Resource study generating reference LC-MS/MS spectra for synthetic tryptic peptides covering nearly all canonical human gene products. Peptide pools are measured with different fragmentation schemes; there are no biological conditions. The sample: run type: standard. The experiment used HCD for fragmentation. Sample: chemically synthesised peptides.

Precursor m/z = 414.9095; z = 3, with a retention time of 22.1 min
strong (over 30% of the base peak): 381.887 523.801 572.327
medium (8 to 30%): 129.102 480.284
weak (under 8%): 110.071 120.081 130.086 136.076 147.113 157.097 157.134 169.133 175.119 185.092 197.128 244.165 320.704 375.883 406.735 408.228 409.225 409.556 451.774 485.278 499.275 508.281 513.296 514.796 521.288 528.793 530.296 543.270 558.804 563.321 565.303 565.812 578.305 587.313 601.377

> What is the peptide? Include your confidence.
  VPSGTSLARNLK [99%]

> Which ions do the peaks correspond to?
y1-H2O = 129.102 | y1-NH3 = 130.086 | y1 = 147.113 | int. PS-CO = 157.097 | a2 = 169.133 | int. PS = 185.092 | b2 = 197.128 | y11+++ = 381.887 | y8++ = 451.774 | y9++ = 480.284 | y10-H2O++ = 514.796 | y10++ = 523.801 | y11-H2O++ = 563.321 | y11++ = 572.327 | y5 = 601.377